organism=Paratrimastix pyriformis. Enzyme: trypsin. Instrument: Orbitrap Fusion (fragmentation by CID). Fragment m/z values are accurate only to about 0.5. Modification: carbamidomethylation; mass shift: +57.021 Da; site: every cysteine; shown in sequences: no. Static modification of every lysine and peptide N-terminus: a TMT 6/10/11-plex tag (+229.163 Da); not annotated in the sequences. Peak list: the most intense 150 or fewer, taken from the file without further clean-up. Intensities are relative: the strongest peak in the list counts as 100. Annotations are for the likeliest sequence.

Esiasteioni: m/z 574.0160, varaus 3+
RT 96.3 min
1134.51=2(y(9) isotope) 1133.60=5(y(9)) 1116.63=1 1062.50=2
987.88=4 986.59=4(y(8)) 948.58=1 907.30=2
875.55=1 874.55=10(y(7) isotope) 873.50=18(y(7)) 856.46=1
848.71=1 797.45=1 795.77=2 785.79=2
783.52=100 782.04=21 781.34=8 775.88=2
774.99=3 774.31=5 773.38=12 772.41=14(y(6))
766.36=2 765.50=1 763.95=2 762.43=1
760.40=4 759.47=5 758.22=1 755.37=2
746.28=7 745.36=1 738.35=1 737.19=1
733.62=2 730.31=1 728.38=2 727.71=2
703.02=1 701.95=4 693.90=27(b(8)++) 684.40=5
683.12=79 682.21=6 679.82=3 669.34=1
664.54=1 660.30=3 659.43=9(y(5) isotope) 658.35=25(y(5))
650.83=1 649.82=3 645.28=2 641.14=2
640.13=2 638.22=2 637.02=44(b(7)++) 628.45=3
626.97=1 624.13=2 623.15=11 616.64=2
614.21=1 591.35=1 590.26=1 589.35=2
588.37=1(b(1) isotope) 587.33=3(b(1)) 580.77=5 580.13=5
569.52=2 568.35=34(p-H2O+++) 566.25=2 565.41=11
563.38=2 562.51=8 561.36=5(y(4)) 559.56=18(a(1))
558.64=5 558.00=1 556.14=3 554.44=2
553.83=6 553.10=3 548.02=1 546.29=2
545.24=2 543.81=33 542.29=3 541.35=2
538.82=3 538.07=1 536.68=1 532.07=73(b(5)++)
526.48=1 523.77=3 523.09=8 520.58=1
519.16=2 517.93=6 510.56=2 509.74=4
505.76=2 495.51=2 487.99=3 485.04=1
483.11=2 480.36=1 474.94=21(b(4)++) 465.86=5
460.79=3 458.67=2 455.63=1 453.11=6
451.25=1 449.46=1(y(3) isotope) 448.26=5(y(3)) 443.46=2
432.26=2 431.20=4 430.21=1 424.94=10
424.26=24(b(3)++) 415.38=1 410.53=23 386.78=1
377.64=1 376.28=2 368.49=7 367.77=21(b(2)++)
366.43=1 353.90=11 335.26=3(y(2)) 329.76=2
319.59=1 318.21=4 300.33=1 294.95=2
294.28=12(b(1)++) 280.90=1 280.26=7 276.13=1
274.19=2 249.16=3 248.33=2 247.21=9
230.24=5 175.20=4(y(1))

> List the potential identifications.
KFITNPLLCR
Reliability: 99%

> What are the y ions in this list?
y1, y2, y3, y4, y5, y6, y7, y8 and y9.